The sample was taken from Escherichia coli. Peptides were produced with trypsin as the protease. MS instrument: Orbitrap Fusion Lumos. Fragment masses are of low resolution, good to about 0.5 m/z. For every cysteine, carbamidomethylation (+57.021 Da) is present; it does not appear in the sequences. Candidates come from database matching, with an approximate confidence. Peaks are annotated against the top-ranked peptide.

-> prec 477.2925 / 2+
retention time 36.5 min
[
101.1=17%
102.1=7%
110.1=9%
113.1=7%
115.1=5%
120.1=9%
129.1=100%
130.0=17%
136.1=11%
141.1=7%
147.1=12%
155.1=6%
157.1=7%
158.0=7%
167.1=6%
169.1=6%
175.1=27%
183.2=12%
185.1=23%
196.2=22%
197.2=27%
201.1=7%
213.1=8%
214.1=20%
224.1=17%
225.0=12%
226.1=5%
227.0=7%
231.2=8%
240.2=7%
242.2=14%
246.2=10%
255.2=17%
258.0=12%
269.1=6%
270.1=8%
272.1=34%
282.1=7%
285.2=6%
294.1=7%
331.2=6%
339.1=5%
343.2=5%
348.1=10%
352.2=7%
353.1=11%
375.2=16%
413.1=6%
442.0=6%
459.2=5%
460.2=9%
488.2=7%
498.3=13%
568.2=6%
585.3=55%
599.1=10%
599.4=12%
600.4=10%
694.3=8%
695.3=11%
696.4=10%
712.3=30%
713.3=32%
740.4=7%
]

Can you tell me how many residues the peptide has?
Peptide length = 8 residues.

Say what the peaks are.
175.1 [y1 +R]; 272.1 [y2 +P]; 498.3 [y4 +PE]; 599.4 [y5 +T]; 712.3 [y6 +I]; 242.2 [b2 +LK]; 157.1 [y1-H2O]; 158.0 [y1-NH3]; 255.2 [y2-NH3]; 224.1 [b2-H2O]; 214.1 [a2]

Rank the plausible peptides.
- LKITPEPR - very high, 98%

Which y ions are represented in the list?
y1, y2, y4, y5 and y6.

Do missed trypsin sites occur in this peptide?
The peptide has 1, after K2.

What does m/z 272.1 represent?
mz=272.1; ion=y2; description=the last 2 residues (PR), charge 1+